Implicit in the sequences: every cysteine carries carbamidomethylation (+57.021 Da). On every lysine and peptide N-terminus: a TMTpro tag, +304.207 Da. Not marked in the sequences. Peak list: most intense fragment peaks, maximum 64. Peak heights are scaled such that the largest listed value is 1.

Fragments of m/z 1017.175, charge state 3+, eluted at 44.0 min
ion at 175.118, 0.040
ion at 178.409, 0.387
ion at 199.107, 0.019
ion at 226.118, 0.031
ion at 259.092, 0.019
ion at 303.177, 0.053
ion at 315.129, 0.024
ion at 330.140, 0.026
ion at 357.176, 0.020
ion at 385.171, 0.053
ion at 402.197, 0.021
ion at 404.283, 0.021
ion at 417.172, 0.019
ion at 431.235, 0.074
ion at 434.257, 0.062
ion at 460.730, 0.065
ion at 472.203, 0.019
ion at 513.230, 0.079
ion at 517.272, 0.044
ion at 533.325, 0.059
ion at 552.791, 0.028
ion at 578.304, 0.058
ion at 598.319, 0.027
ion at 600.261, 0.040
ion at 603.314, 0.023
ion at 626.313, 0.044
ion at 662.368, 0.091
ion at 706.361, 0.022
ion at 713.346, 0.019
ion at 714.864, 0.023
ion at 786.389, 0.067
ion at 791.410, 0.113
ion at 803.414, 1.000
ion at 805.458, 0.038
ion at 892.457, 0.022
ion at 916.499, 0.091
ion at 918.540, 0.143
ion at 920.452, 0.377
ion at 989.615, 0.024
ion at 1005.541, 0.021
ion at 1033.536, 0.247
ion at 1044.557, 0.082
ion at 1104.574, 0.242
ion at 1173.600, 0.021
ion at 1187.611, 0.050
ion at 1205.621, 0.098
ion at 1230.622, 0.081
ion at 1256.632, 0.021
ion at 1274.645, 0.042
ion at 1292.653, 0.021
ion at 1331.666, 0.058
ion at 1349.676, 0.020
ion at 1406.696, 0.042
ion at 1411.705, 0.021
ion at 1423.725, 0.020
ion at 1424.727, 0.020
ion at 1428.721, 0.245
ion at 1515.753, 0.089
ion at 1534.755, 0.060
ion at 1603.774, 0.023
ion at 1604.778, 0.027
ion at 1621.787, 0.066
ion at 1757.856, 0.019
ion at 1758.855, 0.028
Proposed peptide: EVEEELATSGGQSPTGEQIPQFQQR (confidence 99%)
Modified residues: only the fixed ones
Elemental formula: C123[13C]7H206N34[15N]2O48
Theoretical neutral mass: 3048.4961 Da
Matched intensity: 80%
Cleavages seen: 24 of 24
Neutral mass: 3048.503 Da
Ion assignments:
y6: 803.414
b5: 920.452
b6: 1033.536
y12: 1428.721
b7: 1104.574
b4: 791.410
b8: 1205.621
y7: 916.499
b3: 662.368
y13: 1515.753
y8: 1044.557
y10: 1230.622
PTGEQ internal: 513.230
y3: 431.235
y6-NH3: 786.389
b13: 1621.787
b1: 434.257
b12: 1534.755
b2: 533.325
y11: 1331.666
y4: 578.304
PTGE internal: 385.171
y2: 303.177
b8-H2O: 1187.611
PTGEQI internal: 626.313
b11: 1406.696
b9-H2O: 1274.645
y1: 175.118
PQ internal: 226.118
y16 M+1: 1758.855
b13-H2O M+1: 1604.778
SGGQ internal: 330.140
GEQ internal: 315.129
b13-H2O: 1603.774
y12^2+: 714.864
y5: 706.361
a5: 892.457
a6: 1005.541
y12-NH3: 1411.705
y9: 1173.600
b9: 1292.653
b10: 1349.676
EE internal: 259.092
y16: 1757.856
PT internal: 199.107

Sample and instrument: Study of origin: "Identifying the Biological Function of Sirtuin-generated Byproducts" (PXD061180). Sampled organism(s): Homo sapiens. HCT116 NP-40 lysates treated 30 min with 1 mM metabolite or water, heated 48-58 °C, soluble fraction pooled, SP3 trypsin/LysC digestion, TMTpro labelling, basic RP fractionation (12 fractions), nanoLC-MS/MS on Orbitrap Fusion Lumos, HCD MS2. Experimental condition: strain: HCT116; material: cell lysate; extract: soluble fraction after 48-58 °C heat gradient; multiplexed treatments: water control, O-acetyl-ADP-ribose, ADP-ribose, nicotinamide, NAD, AMP (1 mM each). The protease here was trypsin. For these measurements the instrument was Orbitrap Fusion Lumos and fragmentation was done by HCD.